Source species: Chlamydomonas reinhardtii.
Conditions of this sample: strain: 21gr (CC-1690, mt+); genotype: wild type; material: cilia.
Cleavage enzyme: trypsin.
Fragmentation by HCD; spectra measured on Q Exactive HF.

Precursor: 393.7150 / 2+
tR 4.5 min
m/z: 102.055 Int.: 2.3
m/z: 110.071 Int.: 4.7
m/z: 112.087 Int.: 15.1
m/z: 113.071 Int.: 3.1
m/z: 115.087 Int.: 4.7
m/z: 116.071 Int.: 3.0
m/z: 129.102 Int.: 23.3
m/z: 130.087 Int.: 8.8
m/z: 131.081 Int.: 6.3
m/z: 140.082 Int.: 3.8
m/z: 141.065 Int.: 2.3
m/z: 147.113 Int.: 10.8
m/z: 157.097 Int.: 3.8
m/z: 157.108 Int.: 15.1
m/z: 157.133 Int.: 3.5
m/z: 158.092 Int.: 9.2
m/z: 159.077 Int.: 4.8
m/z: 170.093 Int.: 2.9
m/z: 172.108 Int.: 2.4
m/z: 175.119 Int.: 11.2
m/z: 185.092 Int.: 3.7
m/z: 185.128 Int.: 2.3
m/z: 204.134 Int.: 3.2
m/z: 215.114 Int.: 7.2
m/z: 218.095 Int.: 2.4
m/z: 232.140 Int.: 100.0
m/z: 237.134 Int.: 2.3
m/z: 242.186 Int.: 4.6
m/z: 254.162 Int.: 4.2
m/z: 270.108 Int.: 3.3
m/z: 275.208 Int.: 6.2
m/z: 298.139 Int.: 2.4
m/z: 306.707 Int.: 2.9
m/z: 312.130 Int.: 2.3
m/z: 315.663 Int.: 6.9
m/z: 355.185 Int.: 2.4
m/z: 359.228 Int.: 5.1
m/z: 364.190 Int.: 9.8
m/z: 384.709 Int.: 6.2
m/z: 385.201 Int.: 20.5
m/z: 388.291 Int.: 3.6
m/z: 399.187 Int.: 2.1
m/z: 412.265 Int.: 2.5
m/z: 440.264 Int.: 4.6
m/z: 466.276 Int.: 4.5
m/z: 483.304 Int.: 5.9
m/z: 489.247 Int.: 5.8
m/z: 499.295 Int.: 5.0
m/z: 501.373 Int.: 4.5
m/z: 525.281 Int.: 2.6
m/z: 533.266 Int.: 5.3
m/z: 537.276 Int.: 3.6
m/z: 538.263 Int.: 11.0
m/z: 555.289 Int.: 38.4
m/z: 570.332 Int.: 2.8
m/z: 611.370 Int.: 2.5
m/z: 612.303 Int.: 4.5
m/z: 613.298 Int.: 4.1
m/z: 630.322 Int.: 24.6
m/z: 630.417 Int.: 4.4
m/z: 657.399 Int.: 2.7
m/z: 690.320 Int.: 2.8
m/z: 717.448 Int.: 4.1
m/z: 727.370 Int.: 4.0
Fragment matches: 112.087 is Imm-R-NH3; 157.097 is int. PS-CO; 157.108 is y1-H2O+; 158.092 is y1-NH3+; 175.119 is y1+; 185.092 is int. PS; 215.114 is y2-NH3+; 232.140 is y2+; 237.134 is b2-NH3+; 254.162 is b2+; 315.663 is y6++; 384.709 is p-H2O++; 385.201 is p-NH3++; 399.187 is int. PSVN[+0.9840]; 412.265 is a4+; 440.264 is b4+; 533.266 is y5+; 537.276 is b5-H2O+; 538.263 is b5-NH3+; 555.289 is b5+; 612.303 is b6+; 613.298 is y6-NH3+; 630.322 is y6+
Suggested sequence: RPSVN[+0.9840]GR
How sure: firm, 98%
Chemical formula: C31H55N13O11; Matched intensity: 62%; Bonds covered: 5 of 6; Protein's organism: Chlamydomonas reinhardtii; Neutral mass: 785.415 Da; Order taken from the database: S3-V4